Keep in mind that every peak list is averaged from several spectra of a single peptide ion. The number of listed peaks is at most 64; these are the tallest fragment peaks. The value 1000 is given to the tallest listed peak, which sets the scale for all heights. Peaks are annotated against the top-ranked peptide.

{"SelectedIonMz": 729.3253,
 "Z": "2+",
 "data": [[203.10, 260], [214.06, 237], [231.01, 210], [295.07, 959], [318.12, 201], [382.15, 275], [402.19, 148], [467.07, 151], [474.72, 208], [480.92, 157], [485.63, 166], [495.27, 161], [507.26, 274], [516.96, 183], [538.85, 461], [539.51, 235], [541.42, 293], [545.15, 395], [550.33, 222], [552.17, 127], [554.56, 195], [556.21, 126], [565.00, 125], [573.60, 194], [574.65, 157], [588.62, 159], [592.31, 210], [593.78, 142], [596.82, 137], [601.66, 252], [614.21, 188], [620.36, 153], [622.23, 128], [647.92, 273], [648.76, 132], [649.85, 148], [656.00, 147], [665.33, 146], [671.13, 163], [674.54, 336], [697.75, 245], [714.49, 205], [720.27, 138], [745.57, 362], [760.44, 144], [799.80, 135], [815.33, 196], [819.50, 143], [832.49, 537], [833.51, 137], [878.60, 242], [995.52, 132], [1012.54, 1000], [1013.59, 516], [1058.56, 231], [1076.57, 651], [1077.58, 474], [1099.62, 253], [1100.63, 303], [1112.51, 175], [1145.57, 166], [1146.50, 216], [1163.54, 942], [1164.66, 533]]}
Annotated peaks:
| m/z | ion |
|---|---|
| 545.15 | y(5) |
| 674.54 | y(6) |
| 745.57 | y(7) |
| 832.49 | y(8) |
| 1076.57 | y(10) |
| 538.85 | y(10)++ |
| 1163.54 | y(11) |
| 656.00 | y(12)++ |
| 295.07 | b(2) |
| 382.15 | b(3) |
| 1058.56 | y(10)-H2O |
| 1145.57 | y(11)-H2O |
| 720.27 | precursor-H2O++ |
| 833.51 | y(8) iso1 |
| 1077.58 | y(10) iso1 |
| 1164.66 | y(11) iso1 |
Best match: M[+15.9949]M[+15.9949]SPM[+15.9949]SAEATVVR
Reliability: secure, 99%
Also possible: none close
Modifications: oxidation on M1, oxidation on M2 and oxidation on M5
Intensity explained: 40%
Order not shown by the fragments: P4-M5, A9-R13

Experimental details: Sample from Escherichia coli. Which fragmentation method? HCD. The fragment scans are low resolution (about ±0.5 m/z).